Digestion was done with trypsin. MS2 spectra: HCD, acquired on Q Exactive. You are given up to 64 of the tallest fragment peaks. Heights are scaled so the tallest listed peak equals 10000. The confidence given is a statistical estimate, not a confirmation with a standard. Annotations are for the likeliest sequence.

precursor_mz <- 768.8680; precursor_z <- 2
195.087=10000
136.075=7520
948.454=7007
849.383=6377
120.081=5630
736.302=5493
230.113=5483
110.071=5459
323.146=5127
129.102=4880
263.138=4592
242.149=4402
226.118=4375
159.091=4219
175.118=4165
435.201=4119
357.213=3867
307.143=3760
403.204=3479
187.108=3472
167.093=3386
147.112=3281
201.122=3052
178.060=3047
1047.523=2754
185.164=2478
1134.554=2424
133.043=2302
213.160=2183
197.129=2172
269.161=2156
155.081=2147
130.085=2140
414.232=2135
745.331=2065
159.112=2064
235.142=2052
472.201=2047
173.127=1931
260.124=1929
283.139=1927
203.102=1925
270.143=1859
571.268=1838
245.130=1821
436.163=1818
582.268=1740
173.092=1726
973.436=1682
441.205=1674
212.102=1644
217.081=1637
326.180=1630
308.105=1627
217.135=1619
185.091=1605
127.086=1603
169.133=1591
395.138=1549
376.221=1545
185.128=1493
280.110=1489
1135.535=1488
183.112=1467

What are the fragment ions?
| m/z | ion |
|---|---|
| 195.087 | b2+ |
| 136.075 | imm. Y |
| 120.081 | imm. F |
| 110.071 | imm. H |
| 323.146 | b3+ |
| 129.102 | y1-H2O+ |
| 435.201 | y4+ |
| 307.143 | y2+ |
| 167.093 | a2+ |
| 147.112 | y1+ |
| 133.043 | imm. C(cam) |
| 130.085 | y1-NH3+ |
| 745.331 | y6+ |
| 571.268 | b10-H2O++ |
| 436.163 | int. FGAC[+57.0215] |
| 582.268 | y5+ |
| 973.436 | y8+ |

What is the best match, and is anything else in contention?
GHQLQLDYFGAC[+57.0215]K [0.99]

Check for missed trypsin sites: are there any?
None were missed.